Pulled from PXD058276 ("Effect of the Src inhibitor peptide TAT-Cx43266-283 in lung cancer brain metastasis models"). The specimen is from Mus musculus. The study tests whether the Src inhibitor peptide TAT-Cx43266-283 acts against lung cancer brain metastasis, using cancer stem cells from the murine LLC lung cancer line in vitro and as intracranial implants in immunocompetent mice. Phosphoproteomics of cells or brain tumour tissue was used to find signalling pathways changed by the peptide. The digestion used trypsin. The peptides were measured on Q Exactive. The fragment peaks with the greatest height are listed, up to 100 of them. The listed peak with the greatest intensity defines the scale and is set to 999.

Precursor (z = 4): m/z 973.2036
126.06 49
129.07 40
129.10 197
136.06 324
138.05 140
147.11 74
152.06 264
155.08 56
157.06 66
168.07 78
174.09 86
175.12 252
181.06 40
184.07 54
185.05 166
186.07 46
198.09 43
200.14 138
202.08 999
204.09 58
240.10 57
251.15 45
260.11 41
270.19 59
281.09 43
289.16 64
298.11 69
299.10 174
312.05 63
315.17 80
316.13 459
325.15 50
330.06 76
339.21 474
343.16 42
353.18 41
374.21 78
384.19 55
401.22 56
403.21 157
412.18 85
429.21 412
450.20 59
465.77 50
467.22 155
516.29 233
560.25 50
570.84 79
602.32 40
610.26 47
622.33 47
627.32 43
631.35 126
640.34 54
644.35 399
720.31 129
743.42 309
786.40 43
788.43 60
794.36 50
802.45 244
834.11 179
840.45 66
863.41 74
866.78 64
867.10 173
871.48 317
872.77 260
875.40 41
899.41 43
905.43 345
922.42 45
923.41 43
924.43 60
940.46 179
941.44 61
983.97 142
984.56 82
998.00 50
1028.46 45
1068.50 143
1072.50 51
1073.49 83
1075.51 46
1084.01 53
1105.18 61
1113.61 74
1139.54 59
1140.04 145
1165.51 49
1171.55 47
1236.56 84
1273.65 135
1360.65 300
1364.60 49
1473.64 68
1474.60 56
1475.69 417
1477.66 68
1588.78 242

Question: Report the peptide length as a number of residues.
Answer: A total of 34 residues.

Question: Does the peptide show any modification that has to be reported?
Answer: Yes, the peptide has carbamidomethylation on C25.

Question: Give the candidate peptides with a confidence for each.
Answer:
* NSNLMQANQTENHQLAESPGHLDSC(cam)ELQVQLNNR: firm, 99%

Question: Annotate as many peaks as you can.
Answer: 175.12 (y1+), 289.16 (y2+), 403.21 (y3+), 516.29 (y4+), 644.35 (y5+), 743.42 (y6+), 871.48 (y7+), 984.56 (y8+), 1113.61 (y9+), 1273.65 (y10+), 1360.65 (y11+), 1475.69 (y12+), 1588.78 (y13+), 863.41 (y14++), 940.46 (y16++), 627.32 (y16+++), 983.97 (y17++), 1084.01 (y19++), 202.08 (b2+), 316.13 (b3+), 429.21 (b4+), 560.25 (b5+), 1075.51 (y19-NH3++), 184.07 (b2-H2O+), 185.05 (b2-NH3+), 298.11 (b3-H2O+), 299.10 (b3-NH3+), 412.18 (b4-NH3+), 174.09 (a2+), 401.22 (a4+), 155.08 (int. PG), 251.15 (int. HL), 260.11 (int. MQ), 315.17 (int. SNL)